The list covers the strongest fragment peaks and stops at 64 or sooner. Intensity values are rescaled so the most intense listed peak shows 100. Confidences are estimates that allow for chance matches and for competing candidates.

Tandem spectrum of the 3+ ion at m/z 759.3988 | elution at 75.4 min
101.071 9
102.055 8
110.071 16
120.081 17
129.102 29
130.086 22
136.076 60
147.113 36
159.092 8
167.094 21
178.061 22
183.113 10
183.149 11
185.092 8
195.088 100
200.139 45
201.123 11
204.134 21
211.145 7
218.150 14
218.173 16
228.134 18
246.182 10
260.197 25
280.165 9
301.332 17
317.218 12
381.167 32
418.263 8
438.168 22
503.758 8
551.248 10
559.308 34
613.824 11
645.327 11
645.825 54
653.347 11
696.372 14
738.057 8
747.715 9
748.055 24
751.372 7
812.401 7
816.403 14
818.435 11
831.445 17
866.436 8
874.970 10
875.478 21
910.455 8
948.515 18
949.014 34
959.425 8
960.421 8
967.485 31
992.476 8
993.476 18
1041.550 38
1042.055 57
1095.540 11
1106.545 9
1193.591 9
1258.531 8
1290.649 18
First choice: GHWFLSPRTEYSVAVQTAVK
Confidence in the match: fairly confident
Lower-ranked matches: nothing close
Elemental formula: C105H158N28O29
Precursor error: -0.2 ppm
Matched intensity: 50%
Bonds covered: 9 of 19
Protein match: Phytanoyl-CoA hydroxylase-interacting protein (Phyhip, Q8K0S0)
Organism: Mus musculus
Neutral mass: 2275.175 Da
Assignments: b2+ at 195.09, imm. Y at 136.08, y18++ isotope at 1042.06, y18++ at 1041.55, y1+ at 147.11, y17++ isotope at 949.01, b3+ at 381.17, y1-H2O+ at 129.10, y1-NH3+ at 130.09, a2+ at 167.09, y16++ isotope at 875.48, y17++ at 948.52, imm. F at 120.08, imm. H at 110.07, b14++ at 816.40, y3+ at 317.22, y15++ at 818.44, y4-NH3++ at 201.12, y16++ at 874.97, y2+ at 246.18, imm. Q at 101.07, b10-H2O+ at 1193.59, imm. W at 159.09, y4+ at 418.26, imm. E at 102.06

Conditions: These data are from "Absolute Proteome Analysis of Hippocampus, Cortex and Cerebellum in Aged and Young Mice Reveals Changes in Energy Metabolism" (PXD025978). The sample analysed here came from Mus musculus. Recorded for this sample: strain: C57BL/10J; extract: SDS lysate, MED FASP LysC and trypsin digest. The sample was digested using trypsin. Fragmentation was carried out by HCD, with Q Exactive HF as the instrument.